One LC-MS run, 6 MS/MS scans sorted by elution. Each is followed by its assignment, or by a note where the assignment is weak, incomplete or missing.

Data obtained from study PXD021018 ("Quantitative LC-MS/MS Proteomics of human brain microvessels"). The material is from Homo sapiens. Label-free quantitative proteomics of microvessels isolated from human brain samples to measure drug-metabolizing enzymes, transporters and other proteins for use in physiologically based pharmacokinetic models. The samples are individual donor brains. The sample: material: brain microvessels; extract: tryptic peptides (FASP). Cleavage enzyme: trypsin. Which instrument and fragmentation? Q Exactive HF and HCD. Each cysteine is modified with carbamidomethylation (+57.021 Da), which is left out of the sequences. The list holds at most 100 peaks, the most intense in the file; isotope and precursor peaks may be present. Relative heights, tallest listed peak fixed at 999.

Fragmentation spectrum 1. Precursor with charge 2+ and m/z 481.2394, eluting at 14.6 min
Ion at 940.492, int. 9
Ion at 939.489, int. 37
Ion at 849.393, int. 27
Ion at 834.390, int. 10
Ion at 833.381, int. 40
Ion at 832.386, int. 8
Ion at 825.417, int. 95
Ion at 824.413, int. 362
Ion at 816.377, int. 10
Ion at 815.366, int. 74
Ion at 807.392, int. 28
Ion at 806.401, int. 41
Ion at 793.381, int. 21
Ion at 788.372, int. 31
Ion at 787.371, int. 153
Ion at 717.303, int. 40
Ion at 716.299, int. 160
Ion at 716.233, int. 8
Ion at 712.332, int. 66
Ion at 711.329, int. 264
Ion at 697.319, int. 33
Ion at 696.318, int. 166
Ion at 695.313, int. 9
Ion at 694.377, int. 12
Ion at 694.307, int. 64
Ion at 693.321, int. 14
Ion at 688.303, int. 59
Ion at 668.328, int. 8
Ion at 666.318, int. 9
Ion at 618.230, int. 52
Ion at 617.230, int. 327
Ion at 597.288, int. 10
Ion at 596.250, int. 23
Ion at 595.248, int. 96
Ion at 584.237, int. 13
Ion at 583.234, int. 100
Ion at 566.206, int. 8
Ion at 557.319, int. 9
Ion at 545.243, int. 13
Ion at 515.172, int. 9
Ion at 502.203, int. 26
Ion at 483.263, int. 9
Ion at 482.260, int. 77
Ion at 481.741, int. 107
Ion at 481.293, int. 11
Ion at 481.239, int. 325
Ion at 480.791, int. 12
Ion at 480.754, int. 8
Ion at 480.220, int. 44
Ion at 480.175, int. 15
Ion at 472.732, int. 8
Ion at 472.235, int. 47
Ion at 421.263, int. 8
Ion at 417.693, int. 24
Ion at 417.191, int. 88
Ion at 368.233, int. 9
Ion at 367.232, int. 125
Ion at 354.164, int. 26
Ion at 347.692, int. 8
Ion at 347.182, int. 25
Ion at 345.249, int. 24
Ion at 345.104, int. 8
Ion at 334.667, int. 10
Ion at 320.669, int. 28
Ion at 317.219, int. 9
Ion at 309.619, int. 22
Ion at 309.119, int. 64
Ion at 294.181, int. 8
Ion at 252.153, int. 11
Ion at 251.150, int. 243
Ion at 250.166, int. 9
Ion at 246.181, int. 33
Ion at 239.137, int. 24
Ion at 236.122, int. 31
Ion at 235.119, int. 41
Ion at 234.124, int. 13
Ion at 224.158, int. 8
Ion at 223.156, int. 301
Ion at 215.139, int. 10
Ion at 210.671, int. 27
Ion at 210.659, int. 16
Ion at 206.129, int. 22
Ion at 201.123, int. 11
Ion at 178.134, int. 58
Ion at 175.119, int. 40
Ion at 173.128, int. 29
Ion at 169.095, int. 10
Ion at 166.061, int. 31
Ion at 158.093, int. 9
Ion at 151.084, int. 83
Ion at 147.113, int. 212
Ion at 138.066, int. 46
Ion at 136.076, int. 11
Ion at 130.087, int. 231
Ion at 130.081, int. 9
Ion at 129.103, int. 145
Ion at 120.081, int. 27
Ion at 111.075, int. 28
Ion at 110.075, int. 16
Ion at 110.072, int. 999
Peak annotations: y1 (147.113), y2 (246.181), y3 (345.249), y5 (597.288), y6 (711.329), y7 (824.413), b2 (251.150), b4 (502.203), b5 (617.230), b5++ (309.119), b6 (716.299), b7 (815.366), y1-H2O (129.103), y1-NH3 (130.087), y6-H2O (693.321), y6-NH3 (694.307), y7-H2O (806.401), y7-NH3 (807.392), b3-H2O (347.182), a2 (223.156), a6 (688.303), a7 (787.371), prec-H2O++ (472.235), prec++ (481.239), immonium H (110.072), immonium H 13C (111.075), a2 13C (224.158), b2 13C (252.153), b5++ 13C (309.619), prec-H2O++ 13C (472.732), prec++ 13C (481.741), b5 13C (618.230), y6-NH3 13C (695.313), y6 13C (712.332), b6 13C (717.303), a7 13C (788.372), b7 13C (816.377), y7 13C (825.417)
Rank 1: HLNDDVVK with a sodium ion in place of a proton (+21.982 Da) (unlocalised)
ID confidence: 90%

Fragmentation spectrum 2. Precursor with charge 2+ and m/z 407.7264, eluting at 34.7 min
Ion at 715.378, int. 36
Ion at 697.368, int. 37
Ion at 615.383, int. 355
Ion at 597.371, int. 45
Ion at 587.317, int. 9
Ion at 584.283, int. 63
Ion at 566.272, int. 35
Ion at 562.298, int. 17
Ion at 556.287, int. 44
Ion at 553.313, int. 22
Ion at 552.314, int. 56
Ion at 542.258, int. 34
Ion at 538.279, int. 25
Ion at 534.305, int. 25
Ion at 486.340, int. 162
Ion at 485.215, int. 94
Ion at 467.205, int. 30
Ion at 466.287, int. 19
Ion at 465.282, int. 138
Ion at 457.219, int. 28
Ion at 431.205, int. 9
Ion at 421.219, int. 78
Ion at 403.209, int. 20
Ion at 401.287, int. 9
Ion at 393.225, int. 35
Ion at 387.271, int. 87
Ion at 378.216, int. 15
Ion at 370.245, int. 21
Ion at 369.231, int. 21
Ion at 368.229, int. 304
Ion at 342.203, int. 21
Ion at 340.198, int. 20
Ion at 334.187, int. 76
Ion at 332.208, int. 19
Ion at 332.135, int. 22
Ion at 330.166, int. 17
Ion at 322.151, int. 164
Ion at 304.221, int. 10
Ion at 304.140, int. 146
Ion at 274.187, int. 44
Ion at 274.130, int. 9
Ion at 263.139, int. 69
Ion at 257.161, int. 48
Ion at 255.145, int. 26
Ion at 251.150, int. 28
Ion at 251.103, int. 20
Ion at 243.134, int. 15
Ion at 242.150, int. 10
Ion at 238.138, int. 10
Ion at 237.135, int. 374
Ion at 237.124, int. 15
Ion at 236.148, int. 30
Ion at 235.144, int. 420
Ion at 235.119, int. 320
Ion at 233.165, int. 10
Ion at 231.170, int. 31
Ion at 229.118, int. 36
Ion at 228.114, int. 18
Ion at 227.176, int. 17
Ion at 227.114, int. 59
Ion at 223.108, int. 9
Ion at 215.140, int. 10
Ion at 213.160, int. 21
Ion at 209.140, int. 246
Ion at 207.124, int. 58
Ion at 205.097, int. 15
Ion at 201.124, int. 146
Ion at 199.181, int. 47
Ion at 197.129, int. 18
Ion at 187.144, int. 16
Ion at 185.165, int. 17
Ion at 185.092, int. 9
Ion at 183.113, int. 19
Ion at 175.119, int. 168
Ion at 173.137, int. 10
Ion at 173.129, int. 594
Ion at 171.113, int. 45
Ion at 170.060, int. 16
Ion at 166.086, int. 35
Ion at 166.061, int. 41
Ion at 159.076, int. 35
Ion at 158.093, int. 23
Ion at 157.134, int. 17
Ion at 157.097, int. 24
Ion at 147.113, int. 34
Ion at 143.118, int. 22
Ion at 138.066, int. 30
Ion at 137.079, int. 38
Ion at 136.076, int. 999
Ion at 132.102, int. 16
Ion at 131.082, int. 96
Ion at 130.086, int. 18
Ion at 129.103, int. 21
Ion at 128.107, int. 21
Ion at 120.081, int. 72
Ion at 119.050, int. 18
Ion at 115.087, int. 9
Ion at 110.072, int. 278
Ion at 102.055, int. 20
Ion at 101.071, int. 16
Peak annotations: y1 (132.102), y2 (231.170), y3 (368.229), y4 (465.282), y5 (552.314), y6 (715.378), b2 (263.139), b5 (584.283), y2-H2O (213.160), y5-H2O (534.305), y6-H2O (697.368), b5-H2O (566.272), a2 (235.144), a5 (556.287), internal SPH-H2O (304.140), internal SPH (322.151), internal PHV (334.187), internal SPHV (421.219), internal YSPH (485.215), immonium H (110.072), immonium Y (136.076), immonium Y 13C (137.079), a2 13C (236.148), y3 13C (369.231), y4 13C (466.287), y5 13C (553.313)
Rank 1: VYSPHVL
ID confidence: 95%
Modifications: none | Termini: one end was not made by the enzyme

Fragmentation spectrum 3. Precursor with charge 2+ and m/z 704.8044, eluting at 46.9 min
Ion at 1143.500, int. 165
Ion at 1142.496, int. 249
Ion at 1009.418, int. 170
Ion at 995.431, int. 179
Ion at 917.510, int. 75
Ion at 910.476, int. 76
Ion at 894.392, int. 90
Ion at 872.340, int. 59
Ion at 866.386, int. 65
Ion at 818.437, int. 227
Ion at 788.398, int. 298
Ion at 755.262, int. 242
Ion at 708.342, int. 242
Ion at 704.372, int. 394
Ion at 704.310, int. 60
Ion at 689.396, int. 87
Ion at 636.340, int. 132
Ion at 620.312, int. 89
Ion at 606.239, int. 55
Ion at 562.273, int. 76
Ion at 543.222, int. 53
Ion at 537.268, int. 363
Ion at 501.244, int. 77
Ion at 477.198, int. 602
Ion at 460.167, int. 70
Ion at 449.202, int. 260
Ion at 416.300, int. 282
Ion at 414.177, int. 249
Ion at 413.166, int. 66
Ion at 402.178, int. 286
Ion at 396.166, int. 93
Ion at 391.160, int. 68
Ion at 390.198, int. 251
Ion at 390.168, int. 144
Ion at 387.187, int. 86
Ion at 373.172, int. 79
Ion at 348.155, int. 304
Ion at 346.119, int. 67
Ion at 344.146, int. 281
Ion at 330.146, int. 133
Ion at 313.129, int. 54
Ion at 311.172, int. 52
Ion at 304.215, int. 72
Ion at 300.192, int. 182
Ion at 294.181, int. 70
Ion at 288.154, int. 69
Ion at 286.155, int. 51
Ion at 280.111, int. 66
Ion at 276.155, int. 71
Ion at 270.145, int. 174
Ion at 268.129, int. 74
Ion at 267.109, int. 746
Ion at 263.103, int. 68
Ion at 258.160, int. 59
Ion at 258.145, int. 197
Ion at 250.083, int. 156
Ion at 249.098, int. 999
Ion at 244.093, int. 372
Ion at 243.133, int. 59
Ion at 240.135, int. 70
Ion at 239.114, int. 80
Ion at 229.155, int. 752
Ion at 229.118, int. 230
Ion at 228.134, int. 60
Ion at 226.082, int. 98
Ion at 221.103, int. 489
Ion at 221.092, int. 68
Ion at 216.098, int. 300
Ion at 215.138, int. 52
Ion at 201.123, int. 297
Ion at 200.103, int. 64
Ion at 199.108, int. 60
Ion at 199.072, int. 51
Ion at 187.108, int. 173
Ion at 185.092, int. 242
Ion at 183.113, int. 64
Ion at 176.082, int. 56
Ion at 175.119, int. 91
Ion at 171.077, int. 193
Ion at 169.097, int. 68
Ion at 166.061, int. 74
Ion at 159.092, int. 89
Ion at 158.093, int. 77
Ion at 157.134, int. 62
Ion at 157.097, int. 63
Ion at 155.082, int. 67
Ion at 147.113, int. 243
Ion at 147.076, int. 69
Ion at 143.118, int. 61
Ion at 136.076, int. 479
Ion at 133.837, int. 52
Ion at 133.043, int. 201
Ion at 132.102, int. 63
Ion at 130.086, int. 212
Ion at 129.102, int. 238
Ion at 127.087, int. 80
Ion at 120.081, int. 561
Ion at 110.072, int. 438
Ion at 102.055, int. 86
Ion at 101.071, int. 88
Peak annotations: y1 (147.113), y2 (276.155), y3 (390.198), y4 (537.268), y5 (636.340), y7 (866.386), y8 (995.431), y9 (1142.496), b2 (267.109), b3 (414.177), b4 (543.222), b7 (872.340), y1-H2O (129.102), y1-NH3 (130.086), y2-H2O (258.145), y3-NH3 (373.172), b2-H2O (249.098), b3-H2O (396.166), b6-H2O (755.262), a1 (102.055), a2 (239.114), internal FNE (391.160), internal DDVF (477.198), immonium H (110.072), immonium F (120.081), y9 13C (1143.500)
Rank 1: EHFQ[+0.9840]DDVFNEK
ID confidence: 99%
Modifications: deamidation on Q4

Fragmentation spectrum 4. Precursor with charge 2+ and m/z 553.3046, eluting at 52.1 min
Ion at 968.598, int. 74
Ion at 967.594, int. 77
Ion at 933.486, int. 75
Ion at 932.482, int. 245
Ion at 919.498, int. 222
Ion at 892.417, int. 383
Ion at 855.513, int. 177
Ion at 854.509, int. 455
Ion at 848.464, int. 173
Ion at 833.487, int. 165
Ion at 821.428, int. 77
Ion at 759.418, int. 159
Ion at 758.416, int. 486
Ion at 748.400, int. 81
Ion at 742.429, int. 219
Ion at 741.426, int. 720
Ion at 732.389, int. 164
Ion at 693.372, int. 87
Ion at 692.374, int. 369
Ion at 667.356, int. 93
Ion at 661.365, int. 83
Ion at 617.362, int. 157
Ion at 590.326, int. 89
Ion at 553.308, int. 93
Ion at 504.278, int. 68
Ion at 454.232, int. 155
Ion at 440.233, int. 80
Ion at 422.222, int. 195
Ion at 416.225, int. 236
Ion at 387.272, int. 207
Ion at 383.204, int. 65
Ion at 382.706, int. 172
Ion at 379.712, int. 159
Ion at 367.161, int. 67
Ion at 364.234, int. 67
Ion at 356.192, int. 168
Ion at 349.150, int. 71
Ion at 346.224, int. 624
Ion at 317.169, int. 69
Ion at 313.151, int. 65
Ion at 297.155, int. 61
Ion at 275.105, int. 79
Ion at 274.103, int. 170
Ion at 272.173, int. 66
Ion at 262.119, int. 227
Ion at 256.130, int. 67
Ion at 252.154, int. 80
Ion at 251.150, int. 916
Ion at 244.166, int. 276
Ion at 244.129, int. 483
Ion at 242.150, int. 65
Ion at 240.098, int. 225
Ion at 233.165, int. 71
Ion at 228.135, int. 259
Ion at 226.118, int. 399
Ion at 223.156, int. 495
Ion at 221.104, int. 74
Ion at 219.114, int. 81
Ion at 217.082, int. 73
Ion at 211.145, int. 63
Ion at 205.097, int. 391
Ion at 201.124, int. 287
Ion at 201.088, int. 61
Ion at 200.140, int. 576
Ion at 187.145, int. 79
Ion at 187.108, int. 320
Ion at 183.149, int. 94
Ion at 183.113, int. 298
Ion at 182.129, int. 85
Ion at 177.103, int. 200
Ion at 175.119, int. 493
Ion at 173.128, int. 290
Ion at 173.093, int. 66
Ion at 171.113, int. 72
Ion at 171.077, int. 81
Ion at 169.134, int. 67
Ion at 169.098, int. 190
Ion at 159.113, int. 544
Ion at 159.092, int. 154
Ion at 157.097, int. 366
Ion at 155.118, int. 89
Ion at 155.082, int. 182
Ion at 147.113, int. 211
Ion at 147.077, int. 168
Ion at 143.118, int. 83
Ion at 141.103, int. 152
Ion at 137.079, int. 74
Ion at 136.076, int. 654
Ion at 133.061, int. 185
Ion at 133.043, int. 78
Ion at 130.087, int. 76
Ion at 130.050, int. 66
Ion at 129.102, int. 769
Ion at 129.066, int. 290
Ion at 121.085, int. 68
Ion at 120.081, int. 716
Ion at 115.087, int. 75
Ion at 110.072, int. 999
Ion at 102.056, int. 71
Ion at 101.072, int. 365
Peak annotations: y1 (175.119), y4 (416.225), y6 (692.374), y8 (848.464), y9 (919.498), b2 (187.108), b2-H2O (169.098), b4-H2O (297.155), a2 (159.113), prec++ (553.308), immonium Y (136.076), immonium Y 13C (137.079), y6 13C (693.372)
Rank 1: SVAGVYLPGSR
ID confidence: 80%
Runners-up: anything else, 20%

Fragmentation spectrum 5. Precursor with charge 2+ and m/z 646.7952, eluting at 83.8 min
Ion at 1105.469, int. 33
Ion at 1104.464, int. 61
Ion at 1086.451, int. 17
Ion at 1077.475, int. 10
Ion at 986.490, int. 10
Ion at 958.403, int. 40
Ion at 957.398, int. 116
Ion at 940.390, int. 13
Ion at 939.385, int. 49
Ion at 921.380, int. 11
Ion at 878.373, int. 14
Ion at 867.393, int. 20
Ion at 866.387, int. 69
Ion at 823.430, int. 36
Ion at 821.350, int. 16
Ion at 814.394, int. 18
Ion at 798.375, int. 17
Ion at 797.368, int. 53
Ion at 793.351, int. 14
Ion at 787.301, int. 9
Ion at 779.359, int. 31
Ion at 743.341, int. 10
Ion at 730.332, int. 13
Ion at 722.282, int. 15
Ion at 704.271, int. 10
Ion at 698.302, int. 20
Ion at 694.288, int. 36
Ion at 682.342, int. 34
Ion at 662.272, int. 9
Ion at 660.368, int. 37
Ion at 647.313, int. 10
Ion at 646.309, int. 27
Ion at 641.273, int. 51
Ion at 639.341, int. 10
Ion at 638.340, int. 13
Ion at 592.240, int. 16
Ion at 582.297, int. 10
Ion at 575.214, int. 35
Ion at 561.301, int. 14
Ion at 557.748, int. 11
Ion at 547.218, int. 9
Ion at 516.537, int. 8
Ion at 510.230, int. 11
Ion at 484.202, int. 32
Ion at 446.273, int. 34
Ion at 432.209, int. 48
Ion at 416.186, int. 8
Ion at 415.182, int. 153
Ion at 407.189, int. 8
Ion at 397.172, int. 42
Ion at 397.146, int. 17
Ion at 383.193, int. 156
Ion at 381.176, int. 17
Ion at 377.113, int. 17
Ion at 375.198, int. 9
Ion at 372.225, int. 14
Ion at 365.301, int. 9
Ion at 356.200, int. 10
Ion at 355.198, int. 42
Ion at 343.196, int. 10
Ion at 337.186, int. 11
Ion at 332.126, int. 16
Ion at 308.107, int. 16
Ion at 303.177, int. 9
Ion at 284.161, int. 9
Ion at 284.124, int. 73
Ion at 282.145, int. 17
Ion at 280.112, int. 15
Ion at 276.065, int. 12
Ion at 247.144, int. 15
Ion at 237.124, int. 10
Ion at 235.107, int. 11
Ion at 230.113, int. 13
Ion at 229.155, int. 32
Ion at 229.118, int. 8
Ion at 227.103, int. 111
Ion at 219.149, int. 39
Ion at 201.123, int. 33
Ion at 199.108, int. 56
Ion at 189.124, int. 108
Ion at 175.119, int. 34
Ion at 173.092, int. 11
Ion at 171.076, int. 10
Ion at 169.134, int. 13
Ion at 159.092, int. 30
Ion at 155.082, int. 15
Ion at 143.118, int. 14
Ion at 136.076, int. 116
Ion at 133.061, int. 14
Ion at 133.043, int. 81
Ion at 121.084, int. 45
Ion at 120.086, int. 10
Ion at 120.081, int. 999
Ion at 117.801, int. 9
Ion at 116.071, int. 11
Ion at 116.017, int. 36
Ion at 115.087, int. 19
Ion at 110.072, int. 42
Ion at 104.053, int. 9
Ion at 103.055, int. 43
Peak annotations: y2 (189.124), b4 (383.193), b7 (682.342), b8 (797.368), b9 (957.398), b10 (1104.464), y6-H2O (694.288), b8-H2O (779.359), b9-H2O (939.385), b10-H2O (1086.451), a4 (355.198), internal GP (155.082), internal PT (199.108), internal FV-CO (219.149), internal PE (227.103), internal FV (247.144), internal DC (276.065), internal CF-CO (280.112), internal GPE (284.124), internal CF (308.107), internal TDC (377.113), internal GPEP (381.176), internal PTTD (415.182), internal PTTDC (575.214), internal PEPTTD (641.273), internal PTTDCF (722.282), immonium F (120.081), immonium C(cam) (133.043), immonium F 13C (121.084), a4 13C (356.200), internal PTTD 13C (416.186), b8 13C (798.375), b9-H2O 13C (940.390), b9 13C (958.403), b10 13C (1105.469)
Rank 1: VGPEPTTDCFVA
ID confidence: 80%
Runners-up: anything else, 20%

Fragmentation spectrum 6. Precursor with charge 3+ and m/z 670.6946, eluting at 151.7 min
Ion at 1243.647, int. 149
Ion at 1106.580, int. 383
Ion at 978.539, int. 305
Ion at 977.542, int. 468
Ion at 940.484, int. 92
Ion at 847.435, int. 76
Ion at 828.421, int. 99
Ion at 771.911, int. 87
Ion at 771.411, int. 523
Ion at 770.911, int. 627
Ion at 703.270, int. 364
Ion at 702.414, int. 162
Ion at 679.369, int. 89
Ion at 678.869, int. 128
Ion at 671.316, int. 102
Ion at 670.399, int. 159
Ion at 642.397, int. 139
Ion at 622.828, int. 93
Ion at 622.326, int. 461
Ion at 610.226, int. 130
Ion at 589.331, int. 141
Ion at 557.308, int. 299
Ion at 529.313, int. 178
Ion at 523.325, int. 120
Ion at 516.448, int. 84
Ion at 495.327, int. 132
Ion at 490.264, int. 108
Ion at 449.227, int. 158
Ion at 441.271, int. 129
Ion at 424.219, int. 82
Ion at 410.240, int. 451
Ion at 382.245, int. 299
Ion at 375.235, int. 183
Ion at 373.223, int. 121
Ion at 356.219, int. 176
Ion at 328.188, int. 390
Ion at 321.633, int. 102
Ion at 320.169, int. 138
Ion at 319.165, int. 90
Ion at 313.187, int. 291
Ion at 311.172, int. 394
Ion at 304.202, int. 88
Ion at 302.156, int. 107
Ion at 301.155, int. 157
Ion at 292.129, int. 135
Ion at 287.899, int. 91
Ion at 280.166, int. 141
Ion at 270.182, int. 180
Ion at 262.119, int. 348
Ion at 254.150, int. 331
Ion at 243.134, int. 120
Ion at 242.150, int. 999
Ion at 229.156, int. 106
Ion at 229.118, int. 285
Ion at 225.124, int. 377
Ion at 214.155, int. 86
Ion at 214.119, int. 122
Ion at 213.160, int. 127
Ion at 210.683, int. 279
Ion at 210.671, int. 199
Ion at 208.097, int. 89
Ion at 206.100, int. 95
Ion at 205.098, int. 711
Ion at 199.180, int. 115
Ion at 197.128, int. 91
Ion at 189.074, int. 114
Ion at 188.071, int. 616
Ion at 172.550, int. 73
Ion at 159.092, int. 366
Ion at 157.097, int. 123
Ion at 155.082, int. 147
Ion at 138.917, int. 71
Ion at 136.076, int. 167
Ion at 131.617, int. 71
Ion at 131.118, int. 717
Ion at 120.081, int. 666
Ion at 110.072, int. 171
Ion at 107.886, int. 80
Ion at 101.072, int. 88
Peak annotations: y3 (375.235), y4 (490.264), y5 (589.331), y6 (702.414), y8 (977.542), y9 (1106.580), y10 (1243.647), y10++ (622.326), y11++ (678.869), y13++ (770.911), y14++ (828.421), b2 (242.150), y16-NH3++ (940.484), b2-NH3 (225.124), a2 (214.155), internal LVD (328.188), internal LVDL (441.271), immonium Q (101.072), immonium H (110.072), immonium F (120.081), y10++ 13C (622.828), y11++ 13C (679.369), y13++ 13C (771.411), y13++ 13C2 (771.911), y8 13C (978.539)
Rank 1: LQIDPSLHEFQLVDLSR
ID confidence: 99%
Modifications: none | Termini: one end was not made by the enzyme